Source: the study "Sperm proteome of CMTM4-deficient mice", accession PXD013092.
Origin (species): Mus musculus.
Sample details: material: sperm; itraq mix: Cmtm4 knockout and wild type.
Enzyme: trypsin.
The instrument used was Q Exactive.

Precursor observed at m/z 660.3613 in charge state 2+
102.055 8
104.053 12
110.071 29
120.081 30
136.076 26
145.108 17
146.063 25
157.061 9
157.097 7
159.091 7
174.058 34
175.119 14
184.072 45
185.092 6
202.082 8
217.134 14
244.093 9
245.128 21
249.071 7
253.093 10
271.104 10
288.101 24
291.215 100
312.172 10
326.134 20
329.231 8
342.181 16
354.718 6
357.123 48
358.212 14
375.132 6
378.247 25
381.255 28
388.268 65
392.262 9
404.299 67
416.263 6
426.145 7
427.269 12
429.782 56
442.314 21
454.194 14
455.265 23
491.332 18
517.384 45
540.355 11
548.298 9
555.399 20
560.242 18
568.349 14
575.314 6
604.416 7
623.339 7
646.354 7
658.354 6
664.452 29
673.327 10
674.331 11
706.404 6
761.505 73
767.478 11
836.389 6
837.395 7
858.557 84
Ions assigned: y1 +K[iTRAQ4plex] = 291.22, y2 +L = 404.30, y3 +L = 517.38, y4 +F = 664.45, y5 +P = 761.51, y5 2+ = 381.26, y6 +P = 858.56, y6 2+ = 429.78, b1 +[Acetyl]-M = 174.06, b2 +N = 288.10, b3 +S = 375.13, b3-H2O = 357.12, a1 = 146.06, internal-SP-CO = 157.10, internal-NS-H2O = 184.07, internal-SP = 185.09, internal-NS = 202.08, internal-PF-CO = 217.13, internal-PF = 245.13, internal-PPF = 342.18, internal-PFL = 358.21, internal-PPFL = 455.27, internal-PPFLL = 568.35, imm M = 104.05, imm F = 120.08, cleaved tag = 145.11
Proposed sequence: [Acetyl]-MNSSPPFLLK[iTRAQ4plex], almost certain
Mass error: +0.3 ppm; Bond coverage: 9 of 9; Source protein: Sperm head and tail associated protein (Nsun4, C4P6S0); Taxon: Mus musculus; Order not fixed by the main ion series: none